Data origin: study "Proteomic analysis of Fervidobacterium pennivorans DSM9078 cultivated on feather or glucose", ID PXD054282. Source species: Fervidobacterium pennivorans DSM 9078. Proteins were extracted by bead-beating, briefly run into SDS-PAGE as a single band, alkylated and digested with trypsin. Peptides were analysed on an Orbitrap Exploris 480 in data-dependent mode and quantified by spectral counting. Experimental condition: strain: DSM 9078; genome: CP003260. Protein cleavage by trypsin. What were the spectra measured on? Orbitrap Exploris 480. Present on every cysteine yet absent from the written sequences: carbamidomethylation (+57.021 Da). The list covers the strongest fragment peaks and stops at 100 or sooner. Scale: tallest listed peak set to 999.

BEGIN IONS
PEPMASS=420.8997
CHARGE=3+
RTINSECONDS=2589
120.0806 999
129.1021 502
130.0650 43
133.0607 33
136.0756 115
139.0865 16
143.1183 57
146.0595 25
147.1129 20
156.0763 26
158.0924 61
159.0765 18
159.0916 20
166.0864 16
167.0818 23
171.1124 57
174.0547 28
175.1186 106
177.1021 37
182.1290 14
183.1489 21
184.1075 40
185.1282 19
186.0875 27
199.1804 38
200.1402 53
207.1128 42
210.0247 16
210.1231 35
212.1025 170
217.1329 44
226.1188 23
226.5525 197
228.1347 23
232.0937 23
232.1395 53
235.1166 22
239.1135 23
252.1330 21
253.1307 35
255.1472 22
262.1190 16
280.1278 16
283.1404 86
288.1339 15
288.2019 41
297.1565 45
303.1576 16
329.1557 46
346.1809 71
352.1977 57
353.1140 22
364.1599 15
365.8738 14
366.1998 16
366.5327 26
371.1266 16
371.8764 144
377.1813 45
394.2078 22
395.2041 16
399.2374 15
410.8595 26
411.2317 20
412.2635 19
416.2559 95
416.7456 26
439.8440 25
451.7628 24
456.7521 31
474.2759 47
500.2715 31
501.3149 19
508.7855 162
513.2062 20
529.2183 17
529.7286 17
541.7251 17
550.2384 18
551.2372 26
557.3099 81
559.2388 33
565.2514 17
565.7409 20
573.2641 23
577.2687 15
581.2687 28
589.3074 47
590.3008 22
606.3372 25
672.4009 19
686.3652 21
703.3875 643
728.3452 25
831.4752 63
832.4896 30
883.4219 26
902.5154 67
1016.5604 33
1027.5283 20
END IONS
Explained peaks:
immonium F: 120.08
y1-17: 158.09
immonium W: 159.09
y1: 175.12
int PN-28: 184.11
int NA: 186.09
int AK: 200.14
int PN: 212.10
a2: 217.13
int PNA: 283.14
int PW[Trp->Kynurenin]: 288.13
y2: 288.20
y5^2: 352.20
y9^3: 371.88
y3-17: 399.24
int PNAK: 411.23
y3: 416.26
y7^2: 451.76
y8-17^2: 500.27
y8^2: 508.79
y9^2: 557.31
y4-17: 589.31
y4: 606.34
y5-17: 686.37
y5: 703.39
y6: 831.48
y7: 902.52
y8: 1016.56
ID: FPNAKPW[Trp->Kynurenin]QIR - good, 90%
Modified residues: oxidation to kynurenine on W7 | Formula: C59H89N17O14 | Precursor error: -0.2 ppm | Intensity explained: 55% | Bond coverage: 9 of 9 | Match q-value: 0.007 | Protein match: Fervidolysin (fls, Q93LQ6) | Location: 426-435 | Organism: Fervidobacterium pennivorans | Order taken from the database: none